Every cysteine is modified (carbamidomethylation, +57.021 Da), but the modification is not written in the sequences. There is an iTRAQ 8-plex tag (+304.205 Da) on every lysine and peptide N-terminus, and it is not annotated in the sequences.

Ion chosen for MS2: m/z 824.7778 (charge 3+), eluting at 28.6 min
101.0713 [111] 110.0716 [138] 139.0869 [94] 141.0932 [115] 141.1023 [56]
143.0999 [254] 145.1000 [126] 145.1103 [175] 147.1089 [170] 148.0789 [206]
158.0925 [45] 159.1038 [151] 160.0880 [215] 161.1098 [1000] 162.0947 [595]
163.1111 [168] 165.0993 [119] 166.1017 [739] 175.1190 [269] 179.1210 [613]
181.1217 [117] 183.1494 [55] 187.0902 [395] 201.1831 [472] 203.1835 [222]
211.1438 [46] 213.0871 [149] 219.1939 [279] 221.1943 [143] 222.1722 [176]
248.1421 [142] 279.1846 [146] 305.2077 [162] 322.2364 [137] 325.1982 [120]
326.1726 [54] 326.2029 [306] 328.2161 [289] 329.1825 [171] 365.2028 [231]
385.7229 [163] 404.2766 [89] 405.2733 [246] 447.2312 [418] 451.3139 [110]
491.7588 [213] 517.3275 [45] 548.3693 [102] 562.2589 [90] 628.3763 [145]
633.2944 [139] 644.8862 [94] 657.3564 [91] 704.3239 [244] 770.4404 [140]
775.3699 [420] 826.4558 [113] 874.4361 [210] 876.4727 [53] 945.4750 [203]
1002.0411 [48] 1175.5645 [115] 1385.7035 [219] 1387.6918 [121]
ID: SHQLPDIIGTTEETTTGIVR, 90%
Calculated mass: 2471.3174 Da | Share of listed intensity explained: 13% | Cleavages seen: 5 of 19 | Source protein: Adenosylhomocysteinase (ahcY, B0JWW0) | Protein's organism: Microcystis aeruginosa | Order taken from the database: S1-Q3, P5-D6, I7-E12, E13-V19
Assigned peaks:
101.0713,imm Q
110.0716,imm H
158.0925,y1-NH3
175.1190,y1
305.2077,cleaved tag
329.1825,b3(2+)
385.7229,b4(2+)
491.7588,b6(2+)
628.3763,y6-H2O
657.3564,b3
770.4404,b4
876.4727,y8

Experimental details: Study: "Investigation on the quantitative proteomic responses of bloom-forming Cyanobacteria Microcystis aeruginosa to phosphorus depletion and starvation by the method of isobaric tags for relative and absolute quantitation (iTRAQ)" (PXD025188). Sampled organism(s): Microcystis aeruginosa. The study asks how phosphorus limitation changes the proteome of the bloom-forming cyanobacterium Microcystis aeruginosa FACHB-905 and its microcystin production. Cultures were grown for 7 days at 5.4, 0.054 or 0 mg/L phosphorus, and biological replicates were combined in one 8-plex iTRAQ experiment. The runs are the 15 SCX fractions of that single labelled mixture. Cells ground in liquid nitrogen, TCA/acetone precipitation, SDT lysis, FASP trypsin digestion, 8-plex iTRAQ labelling, pooled, SCX fractionation into 15 fractions, C18 nanoLC-MS/MS (60 min) on Q Exactive, positive mode, top-10 HCD. Sample conditions: strain: FACHB-905; material: cells; medium: BG-11 with varied phosphorus; time: 7 days; mixed conditions: phosphorus 5.4 mg/L (2 replicates), 0.054 mg/L (3 replicates), 0 mg/L (3 replicates); fraction: SCX fraction 10. Digestion was done with trypsin. Spectra were acquired by HCD fragmentation; the instrument was Q Exactive HF.